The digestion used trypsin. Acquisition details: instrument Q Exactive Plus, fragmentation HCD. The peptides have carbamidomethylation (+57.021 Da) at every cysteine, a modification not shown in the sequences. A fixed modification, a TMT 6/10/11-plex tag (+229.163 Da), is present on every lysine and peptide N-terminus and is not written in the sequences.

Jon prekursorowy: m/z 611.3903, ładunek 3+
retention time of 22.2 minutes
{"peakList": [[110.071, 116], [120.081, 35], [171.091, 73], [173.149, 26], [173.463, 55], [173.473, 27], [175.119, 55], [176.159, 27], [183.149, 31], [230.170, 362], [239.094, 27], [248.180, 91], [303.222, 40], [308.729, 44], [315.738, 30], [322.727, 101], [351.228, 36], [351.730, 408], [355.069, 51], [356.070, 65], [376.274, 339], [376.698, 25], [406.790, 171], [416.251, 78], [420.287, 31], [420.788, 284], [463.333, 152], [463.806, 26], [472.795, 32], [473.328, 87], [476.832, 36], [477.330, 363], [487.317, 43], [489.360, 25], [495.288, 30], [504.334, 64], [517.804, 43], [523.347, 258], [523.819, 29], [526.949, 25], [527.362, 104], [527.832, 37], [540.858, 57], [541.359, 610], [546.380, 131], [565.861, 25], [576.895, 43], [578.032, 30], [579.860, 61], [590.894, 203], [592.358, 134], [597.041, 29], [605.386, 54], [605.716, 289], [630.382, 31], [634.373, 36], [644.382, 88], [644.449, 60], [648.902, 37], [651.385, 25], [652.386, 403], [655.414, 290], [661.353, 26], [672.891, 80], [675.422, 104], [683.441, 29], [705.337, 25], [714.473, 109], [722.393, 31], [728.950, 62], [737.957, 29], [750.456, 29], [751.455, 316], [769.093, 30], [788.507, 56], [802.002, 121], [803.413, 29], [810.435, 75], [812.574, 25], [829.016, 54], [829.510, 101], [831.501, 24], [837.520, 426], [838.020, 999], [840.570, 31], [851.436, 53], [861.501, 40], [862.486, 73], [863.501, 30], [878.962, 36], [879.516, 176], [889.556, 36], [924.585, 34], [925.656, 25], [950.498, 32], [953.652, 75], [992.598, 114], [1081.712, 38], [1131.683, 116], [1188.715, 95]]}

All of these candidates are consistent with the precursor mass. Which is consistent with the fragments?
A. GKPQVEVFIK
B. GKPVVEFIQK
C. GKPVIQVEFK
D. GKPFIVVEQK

(C)

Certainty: secure, 99%
Ions assigned: {"120.081": "F immonium", "230.170": "intact tag", "322.727": "b2 2+", "376.274": "y1", "420.788": "b4 2+", "477.330": "b5 2+", "523.347": "y2", "541.359": "b6 2+", "590.894": "b7 2+", "605.386": "prec-H2O 3+", "605.716": "prec-NH3 3+", "634.373": "y3-H2O", "644.449": "b2", "652.386": "y3", "655.414": "b8 2+", "728.950": "b9 2+", "751.455": "y4", "812.574": "a4", "840.570": "b4", "861.501": "y5-H2O", "862.486": "y5-NH3", "879.516": "y5", "925.656": "a5", "953.652": "b5", "992.598": "y6", "1081.712": "b6", "1188.715": "y8"}